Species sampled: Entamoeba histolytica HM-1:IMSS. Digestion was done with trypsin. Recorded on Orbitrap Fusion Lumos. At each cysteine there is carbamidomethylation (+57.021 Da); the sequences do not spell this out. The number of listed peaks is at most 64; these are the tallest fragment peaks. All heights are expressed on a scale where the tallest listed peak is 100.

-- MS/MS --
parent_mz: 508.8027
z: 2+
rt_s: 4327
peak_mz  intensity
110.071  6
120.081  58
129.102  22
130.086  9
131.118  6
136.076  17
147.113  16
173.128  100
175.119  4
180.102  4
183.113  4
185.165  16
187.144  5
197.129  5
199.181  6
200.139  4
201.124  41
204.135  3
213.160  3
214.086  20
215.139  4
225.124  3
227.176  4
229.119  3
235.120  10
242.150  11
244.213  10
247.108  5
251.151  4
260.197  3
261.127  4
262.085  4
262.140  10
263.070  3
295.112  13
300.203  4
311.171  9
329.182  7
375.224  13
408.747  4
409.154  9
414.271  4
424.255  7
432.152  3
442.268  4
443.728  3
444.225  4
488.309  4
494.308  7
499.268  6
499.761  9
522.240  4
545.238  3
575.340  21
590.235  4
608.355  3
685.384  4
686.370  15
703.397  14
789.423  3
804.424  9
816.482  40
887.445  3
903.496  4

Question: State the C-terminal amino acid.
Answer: K = lysine.

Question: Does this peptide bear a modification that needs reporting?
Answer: The answer is no.

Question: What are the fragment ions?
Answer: 147.113 [y1] | 262.140 [y2] | 375.224 [y3] | 488.309 [y4] | 575.340 [y5] | 703.397 [y6] | 816.482 [y7] | 408.747 [y7^2] | 201.124 [b2] | 442.268 [b4] | 129.102 [y1-18] | 130.086 [y1-17] | 685.384 [y6-18] | 686.370 [y6-17] | 183.113 [b2-18] | 424.255 [b4-18] | 173.128 [a2] | 414.271 [a4] | 199.181 [internal IL-28] | 227.176 [internal IL] | 229.119 [internal LD] | 242.150 [internal LQ] | 311.171 [internal LQS-18] | 329.182 [internal LQS]

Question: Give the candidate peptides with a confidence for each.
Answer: SILQSILDK (prob. 99%)

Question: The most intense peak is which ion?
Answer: The ion observed at m/z 173.128 is a2. It represents the first 2 residues (SI), charge 1+, minus CO.

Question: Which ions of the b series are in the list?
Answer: b2 and b4.